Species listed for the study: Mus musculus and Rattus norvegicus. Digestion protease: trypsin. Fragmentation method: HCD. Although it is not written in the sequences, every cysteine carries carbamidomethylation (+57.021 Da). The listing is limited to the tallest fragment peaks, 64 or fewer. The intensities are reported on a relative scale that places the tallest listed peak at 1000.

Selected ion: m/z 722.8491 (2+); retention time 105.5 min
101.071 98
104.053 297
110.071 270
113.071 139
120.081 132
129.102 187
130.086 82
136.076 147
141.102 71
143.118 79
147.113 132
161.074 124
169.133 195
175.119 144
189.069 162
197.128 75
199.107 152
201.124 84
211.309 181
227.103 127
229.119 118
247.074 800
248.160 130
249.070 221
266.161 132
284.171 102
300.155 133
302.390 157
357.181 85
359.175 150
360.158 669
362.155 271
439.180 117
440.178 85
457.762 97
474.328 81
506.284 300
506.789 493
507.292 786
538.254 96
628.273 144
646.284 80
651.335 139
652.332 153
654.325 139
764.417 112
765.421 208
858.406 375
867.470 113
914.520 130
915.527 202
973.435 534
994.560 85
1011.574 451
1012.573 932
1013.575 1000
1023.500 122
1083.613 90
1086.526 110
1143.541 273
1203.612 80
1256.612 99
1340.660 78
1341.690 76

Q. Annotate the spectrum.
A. 175.119 y1 +R, 654.325 y5, 858.406 y7 +GF, 973.435 y8 +D, 1086.526 y9 +I, 1143.541 y10 +G, 1256.612 y11 +L, 189.069 b2 +GM, 359.175 b4 +LG, 161.074 a2, 104.053 immonium M, 120.081 immonium F, 136.076 immonium Y

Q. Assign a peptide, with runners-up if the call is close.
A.
#1 GMLGIDGFTNYTR [99%]
Likely co-fragmented peptide: MDLAPPEDVLLTK/2 at m/z 721.38, with 147.113 y1, 247.074 b2, 248.160 y2, 360.158 b3, 474.328 y4, 914.520 y8, 1011.574 y9